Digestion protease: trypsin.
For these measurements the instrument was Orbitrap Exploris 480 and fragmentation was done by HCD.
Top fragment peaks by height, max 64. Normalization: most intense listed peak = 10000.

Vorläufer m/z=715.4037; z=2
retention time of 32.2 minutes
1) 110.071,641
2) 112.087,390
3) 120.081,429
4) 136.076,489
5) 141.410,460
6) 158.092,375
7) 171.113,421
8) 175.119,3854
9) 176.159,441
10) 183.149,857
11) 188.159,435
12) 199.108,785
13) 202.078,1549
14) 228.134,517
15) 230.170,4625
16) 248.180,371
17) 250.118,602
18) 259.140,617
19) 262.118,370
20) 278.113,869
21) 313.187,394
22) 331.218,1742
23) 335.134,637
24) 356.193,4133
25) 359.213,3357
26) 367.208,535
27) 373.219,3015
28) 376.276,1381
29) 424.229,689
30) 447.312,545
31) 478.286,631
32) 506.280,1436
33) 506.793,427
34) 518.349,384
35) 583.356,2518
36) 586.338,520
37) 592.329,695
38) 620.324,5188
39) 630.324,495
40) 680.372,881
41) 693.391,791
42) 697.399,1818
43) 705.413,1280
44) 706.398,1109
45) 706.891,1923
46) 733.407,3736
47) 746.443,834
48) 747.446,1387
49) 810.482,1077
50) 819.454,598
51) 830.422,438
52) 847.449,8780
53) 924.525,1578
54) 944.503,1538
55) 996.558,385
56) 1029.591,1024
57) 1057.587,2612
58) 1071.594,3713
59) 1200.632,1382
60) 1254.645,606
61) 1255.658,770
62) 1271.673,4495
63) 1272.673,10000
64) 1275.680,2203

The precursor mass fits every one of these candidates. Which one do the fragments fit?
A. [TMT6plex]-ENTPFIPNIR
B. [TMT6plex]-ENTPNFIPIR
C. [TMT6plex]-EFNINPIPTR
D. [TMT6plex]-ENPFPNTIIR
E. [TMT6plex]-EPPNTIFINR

It's C: [TMT6plex]-EFNINPIPTR.

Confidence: 99%
Ions assigned: 175.119 -> y_1; 373.219 -> y_3; 583.356 -> y_5; 697.399 -> y_6; 810.482 -> y_7; 924.525 -> y_8; 1071.594 -> y_9; 359.213 -> b_1; 506.280 -> b_2; 620.324 -> b_3; 733.407 -> b_4; 847.449 -> b_5; 944.503 -> b_6; 1057.587 -> b_7; 158.092 -> y_1-NH3; 259.140 -> y_2-NH3; 356.193 -> y_3-NH3; 680.372 -> y_6-NH3; 830.422 -> b_5-NH3; 331.218 -> a_1; 478.286 -> a_2; 592.329 -> a_3; 705.413 -> a_4; 819.454 -> a_5; 1029.591 -> a_7; 706.398 -> precursor-H2O(2+); 706.891 -> precursor-NH3(2+); 171.113 -> internal PT-CO; 199.108 -> internal PT; 228.134 -> internal NI; 262.118 -> internal FN; 112.087 -> imm. R-NH3; 120.081 -> imm. F; 230.170 -> intact tag